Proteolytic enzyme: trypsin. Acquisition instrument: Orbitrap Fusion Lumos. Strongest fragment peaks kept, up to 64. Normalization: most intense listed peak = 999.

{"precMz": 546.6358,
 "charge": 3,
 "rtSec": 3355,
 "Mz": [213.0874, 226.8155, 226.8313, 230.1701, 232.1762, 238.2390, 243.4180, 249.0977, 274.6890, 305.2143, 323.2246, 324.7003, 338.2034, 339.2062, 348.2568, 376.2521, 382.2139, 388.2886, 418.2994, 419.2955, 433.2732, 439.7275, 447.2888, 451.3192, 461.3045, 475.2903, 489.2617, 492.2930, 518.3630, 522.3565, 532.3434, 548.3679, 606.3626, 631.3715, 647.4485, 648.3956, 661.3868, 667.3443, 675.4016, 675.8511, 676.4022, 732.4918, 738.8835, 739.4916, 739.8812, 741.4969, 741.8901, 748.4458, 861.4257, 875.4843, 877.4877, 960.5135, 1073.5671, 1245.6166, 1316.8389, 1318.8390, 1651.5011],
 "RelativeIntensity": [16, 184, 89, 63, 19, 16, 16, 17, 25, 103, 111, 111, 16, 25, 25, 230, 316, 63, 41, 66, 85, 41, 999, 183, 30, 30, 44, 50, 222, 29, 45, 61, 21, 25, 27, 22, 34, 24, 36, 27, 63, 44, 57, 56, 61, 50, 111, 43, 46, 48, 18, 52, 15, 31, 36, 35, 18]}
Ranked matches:
- (+304.21)-AGVEVDDRGFIR (prob. 0.99)
Elemental formula: C65[13C]7H117N19[15N]2O22; Monoisotopic mass: 1636.8858 Da; Error: -0.1 ppm; Stretches of unproven order: G9-F10, I11-R12
Peaks accounted for: 492.2930 y4; 648.3956 y5; 324.7003 y5^2+; 382.2139 y6^2+; 439.7275 y7^2+; 489.2617 y8^2+; 376.2521 b1; 433.2732 b2; 532.3434 b3; 661.3868 b4; 875.4843 b6; 675.8511 b10^2+; 631.3715 y5-NH3; 861.4257 y7-NH3; 1245.6166 y11-NH3; 667.3443 b10-NH3^2+; 348.2568 a1; 305.2143 cleaved tag